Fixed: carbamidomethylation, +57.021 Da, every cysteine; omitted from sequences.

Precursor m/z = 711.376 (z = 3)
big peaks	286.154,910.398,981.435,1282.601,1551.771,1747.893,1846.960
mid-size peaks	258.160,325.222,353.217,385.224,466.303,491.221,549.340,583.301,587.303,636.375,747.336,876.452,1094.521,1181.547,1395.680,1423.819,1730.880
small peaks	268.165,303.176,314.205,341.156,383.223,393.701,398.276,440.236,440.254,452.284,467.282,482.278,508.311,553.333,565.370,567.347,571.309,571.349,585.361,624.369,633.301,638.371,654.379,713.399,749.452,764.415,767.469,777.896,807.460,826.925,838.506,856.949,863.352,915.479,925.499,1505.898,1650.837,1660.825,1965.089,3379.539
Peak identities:
| m/z | ion |
|---|---|
| 258.16 | a2 |
| 286.15 | b2 |
| 303.18 | y2 |
| 314.21 | int VLT |
| 353.22 | int VPVG |
| 385.22 | b3 |
| 440.24 | y3 |
| 466.30 | int PVGVL |
| 482.28 | b4 |
| 491.22 | y7++ |
| 567.35 | int PVGVLT |
| 583.30 | y15+++ |
| 587.30 | y4 |
| 638.37 | b6 |
| 747.34 | y5 |
| 910.40 | y6 |
| 915.48 | b16++ |
| 981.44 | y7 |
| 1094.52 | y8 |
| 1181.55 | y9 |
| 1282.60 | y10 |
| 1395.68 | y11 |
| 1551.77 | y13 |
| 1650.84 | y14 |
| 1730.88 | y15-NH3 |
| 1747.89 | y15 |
| 1846.96 | y16 |
Putative IDs: {"VWVPVGVLTSLAYCFHQR": "99%"}
Modifications: only the fixed ones | Theoretical neutral mass: 2131.1037 Da | Intensity explained: 77% | Cleavages seen: 15 of 17 | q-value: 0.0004 | Precursor neutral mass: 2131.106 Da

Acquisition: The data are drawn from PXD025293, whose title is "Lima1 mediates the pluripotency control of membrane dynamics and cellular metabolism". The sample was sourced from Mus musculus. The sample: treatment: proximity-dependent biotinylation of Lima1 interactors; extract: anti-biotin antibody enrichment of biotinylated peptides. Proteolysis was carried out with trypsin. The instrument was timsTOF Pro. Fragment peaks have been charge-reduced to 1+ wherever their charge could be determined.